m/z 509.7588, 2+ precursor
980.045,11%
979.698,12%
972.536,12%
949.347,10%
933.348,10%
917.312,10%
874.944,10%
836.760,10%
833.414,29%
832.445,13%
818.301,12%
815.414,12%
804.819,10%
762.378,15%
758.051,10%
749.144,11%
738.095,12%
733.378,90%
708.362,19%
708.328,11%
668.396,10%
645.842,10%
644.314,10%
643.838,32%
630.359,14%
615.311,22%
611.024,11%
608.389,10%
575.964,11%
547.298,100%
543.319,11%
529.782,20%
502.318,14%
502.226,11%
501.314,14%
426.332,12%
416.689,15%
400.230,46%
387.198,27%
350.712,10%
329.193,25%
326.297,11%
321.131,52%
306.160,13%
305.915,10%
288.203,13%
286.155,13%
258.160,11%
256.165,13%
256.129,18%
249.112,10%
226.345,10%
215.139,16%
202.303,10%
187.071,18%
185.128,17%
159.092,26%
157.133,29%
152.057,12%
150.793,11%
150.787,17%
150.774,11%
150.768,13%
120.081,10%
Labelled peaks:
m/z 329.193: y3
m/z 400.230: y4
m/z 547.298: y5
m/z 733.378: y6
m/z 832.445: y7
m/z 187.071: b2
m/z 815.414: y7-NH3
m/z 120.081: immonium F
m/z 159.092: immonium W
Candidate peptides:
1. ADVWFAGPR [0.99]
Monoisotopic mass: 1017.5032 Da
Intensity explained: 30%
Bonds covered: 5 of 8
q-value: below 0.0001
From protein: Carotenoid oxygenase (CHLRE_16g657800v5, A0A2K3CTC9)
Organism: Chlamydomonas reinhardtii
Observed mass: 1017.503 Da
Apparently also in the isolation window: ALAFIDPDR, charge 2, m/z 509.27; its peaks: b2 185.128, b3 256.165, y3 387.198, y4 502.226, y5 615.311, y6 762.378, y7 833.414

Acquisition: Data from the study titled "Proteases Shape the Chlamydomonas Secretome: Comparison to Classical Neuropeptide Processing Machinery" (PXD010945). Species: Chlamydomonas reinhardtii. Sample conditions: material: soluble secretome of mating gametes; extract: SDS-PAGE gel slice, tryptic digest. Digest: trypsin. Instrument for these spectra: Orbitrap Fusion.